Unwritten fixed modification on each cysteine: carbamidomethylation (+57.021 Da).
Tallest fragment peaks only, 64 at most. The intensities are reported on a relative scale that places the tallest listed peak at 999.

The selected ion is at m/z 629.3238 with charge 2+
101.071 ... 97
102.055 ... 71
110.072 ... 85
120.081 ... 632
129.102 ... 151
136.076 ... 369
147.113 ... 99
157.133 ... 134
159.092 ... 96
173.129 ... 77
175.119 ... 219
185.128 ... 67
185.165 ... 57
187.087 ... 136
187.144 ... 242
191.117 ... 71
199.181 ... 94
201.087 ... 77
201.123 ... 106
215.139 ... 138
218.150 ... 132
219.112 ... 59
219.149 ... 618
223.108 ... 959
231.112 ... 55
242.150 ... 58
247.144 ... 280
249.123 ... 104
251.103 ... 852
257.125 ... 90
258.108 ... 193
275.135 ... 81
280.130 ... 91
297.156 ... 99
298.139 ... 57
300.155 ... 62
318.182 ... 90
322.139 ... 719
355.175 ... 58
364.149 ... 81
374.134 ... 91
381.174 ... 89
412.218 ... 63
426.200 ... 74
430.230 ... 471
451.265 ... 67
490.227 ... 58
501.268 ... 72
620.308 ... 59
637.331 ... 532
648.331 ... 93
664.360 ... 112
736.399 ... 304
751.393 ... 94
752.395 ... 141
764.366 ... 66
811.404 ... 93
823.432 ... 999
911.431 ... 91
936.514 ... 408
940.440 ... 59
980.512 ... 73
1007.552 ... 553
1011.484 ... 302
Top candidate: SYALSVGEIYR
Match confidence: 0.90
Runners-up: -
PTMs: none
Elemental formula: C57H88N14O18
Calculated mass: 1256.6401 Da
Error: -5.6 ppm
Matched intensity: 52%
Cleavages seen: 7 of 10
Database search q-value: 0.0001
Measured neutral mass: 1256.633 Da
Order not shown by the fragments: S1-Y2, G7-E8, I9-Y10
Peak assignments:
mz,ion
102.055,Imm-E
136.076,Imm-Y
157.133,AL-CO internal
173.129,LS-CO internal
175.119,y1
185.128,AL internal
201.123,LS internal
223.108,a2
251.103,b2
300.155,GEI internal
322.139,b3
412.218,y7++
451.265,y3
620.308,y5-NH3
637.331,y5
736.399,y6
823.432,y7
936.514,y8
1007.552,y9

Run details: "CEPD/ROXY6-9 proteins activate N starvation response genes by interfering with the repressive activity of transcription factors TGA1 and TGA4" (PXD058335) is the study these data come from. The analysed material came from Arabidopsis thaliana. Experimental condition: strain: Col-0; material: root; treatment: biotin 150 µM, 1 h; extract: streptavidin pull-down of biotinylated proteins. enzyme=trypsin. Tandem mass spectra were obtained on Q Exactive HF. Peaks come from MaxQuant's processed lists, in which most multiply charged fragments are given as 1+.